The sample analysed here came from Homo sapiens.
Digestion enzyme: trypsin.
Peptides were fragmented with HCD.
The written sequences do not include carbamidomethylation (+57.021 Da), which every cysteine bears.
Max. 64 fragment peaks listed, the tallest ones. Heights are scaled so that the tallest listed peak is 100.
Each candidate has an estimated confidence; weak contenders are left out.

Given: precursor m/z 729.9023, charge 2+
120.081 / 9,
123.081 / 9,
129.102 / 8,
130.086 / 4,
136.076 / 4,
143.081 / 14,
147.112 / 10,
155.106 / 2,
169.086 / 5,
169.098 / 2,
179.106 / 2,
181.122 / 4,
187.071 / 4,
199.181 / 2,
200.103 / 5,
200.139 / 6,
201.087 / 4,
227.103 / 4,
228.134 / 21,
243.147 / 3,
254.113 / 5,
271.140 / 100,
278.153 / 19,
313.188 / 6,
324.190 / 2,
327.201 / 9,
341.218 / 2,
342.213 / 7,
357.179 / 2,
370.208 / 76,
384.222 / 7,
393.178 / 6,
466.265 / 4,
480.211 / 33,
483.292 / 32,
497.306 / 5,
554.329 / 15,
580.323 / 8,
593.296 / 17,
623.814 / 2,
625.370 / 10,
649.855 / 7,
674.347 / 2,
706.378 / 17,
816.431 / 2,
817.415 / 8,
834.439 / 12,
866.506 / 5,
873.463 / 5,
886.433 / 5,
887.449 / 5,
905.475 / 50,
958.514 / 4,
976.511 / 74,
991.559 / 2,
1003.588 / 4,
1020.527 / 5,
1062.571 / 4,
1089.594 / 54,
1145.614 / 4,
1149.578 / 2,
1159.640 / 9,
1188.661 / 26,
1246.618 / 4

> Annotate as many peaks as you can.
y1 +K = 147.11, y2 +M = 278.15, y3 +D = 393.18, y4 +S = 480.21, y5 +L = 593.30, y6 +L = 706.38, y7 +Q = 834.44, y8 +A = 905.48, y9 +A = 976.51, y10 +L = 1089.59, y11 +V = 1188.66, b1 +[Carbamyl]-V = 143.08, b2 +Q = 271.14, b3 +V = 370.21, b4 +L = 483.29, b5 +A = 554.33, b6 +A = 625.37, b8 +QL = 866.51, y1-H2O = 129.10, y1-NH3 = 130.09, y7-H2O = 816.43, y7-NH3 = 817.42, y12-H2O^2 = 649.86, b2-NH3 = 254.11, b4-NH3 = 466.27, a2 = 243.15, a3 = 342.21, internal AQ = 200.10, internal QV-CO = 200.14, internal QV = 228.13, internal AQL = 313.19, internal QVL = 341.22, internal LAAQ = 384.22

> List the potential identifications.
#1 [Carbamyl]-VQVLAAQLLSDMK (firm)